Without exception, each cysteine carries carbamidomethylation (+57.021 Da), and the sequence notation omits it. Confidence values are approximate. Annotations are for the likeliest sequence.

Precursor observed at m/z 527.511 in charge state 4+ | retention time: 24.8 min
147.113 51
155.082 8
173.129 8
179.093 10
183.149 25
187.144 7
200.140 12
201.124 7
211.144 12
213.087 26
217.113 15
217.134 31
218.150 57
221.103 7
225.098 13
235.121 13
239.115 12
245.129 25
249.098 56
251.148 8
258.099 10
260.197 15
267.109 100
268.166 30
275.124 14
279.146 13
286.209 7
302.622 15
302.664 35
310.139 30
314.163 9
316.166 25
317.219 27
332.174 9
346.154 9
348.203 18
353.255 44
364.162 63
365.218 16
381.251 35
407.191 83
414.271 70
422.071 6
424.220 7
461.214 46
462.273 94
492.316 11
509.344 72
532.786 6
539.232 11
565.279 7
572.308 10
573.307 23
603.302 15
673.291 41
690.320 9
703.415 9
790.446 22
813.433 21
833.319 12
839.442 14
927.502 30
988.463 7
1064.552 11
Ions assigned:
mz,ion
147.113,y1 +K
218.150,y2 +A
365.218,y3 +F
462.273,y4 +P
703.415,y6 +LQ
790.446,y7 +S
927.502,y8 +H
1064.552,y9 +H
532.786,y9^2+
267.109,b2 +[Acetyl]-SH
364.162,b3 +P
461.214,b4 +P
673.291,b6 +PD
833.319,b7 +C
200.140,y2-H2O
201.124,y2-NH3
573.307,y5-NH3
249.098,b2-H2O
346.154,b3-H2O
239.115,a2
183.149,internal PI-CO
211.144,internal PI
213.087,internal PD
217.134,internal PF-CO
225.098,internal HS
235.121,internal HP
245.129,internal PF
251.148,internal IH
275.124,internal HH
310.139,internal PPD
316.166,internal PFA
332.174,internal HPP
348.203,internal PIH
407.191,internal PPPD
What it could be:
1. [Acetyl]-SHPPPDCPIHHSLQPFAK	very high
Modified residues: acetylation on the N-terminus | Chemical formula: C95H139N27O26S | Explained intensity: 64% | Cleavages seen: 13 of 17 | Protein: THAP domain containing protein 4 (EmuJ_000567400, A0A068Y7V7) | Protein's organism: Echinococcus multilocularis | Measured neutral mass: 2106.015 Da | Stretches of unproven order: S1-H2, P5-D6, P8-I9, L13-Q14

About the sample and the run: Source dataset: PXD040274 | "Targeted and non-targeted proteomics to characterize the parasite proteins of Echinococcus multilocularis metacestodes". Organism(s): Echinococcus multilocularis. Sample details: material: metacestode vesicle tissue; method: nanoLC C18, Q Exactive, data-dependent label-free. Digestion enzyme: trypsin. Fragmentation mode: HCD.